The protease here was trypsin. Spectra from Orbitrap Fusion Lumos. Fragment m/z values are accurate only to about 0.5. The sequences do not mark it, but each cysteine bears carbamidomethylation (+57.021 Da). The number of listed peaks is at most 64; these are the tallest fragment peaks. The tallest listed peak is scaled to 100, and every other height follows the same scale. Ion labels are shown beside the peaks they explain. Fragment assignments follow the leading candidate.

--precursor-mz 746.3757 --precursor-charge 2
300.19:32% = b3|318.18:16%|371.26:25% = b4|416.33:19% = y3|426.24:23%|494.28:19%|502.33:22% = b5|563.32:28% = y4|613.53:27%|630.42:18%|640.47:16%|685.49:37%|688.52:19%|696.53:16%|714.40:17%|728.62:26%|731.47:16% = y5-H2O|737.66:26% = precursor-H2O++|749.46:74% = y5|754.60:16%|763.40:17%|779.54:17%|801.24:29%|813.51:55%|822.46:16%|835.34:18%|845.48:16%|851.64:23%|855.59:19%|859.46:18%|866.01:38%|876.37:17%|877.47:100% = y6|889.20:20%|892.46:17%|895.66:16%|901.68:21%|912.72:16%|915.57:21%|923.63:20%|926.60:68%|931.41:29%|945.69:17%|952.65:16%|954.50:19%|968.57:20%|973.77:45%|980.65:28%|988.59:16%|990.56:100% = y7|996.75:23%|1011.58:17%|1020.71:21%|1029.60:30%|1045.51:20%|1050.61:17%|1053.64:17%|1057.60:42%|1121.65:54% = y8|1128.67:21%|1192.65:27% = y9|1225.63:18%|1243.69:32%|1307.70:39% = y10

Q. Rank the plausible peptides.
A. LADAMLQWM(ox)QLR
Match probability: 99%
Other contenders: none in contention

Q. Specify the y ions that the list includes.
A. y3, y4, y5, y6, y7, y8, y9 and y10.

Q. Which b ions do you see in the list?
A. b3, b4 and b5.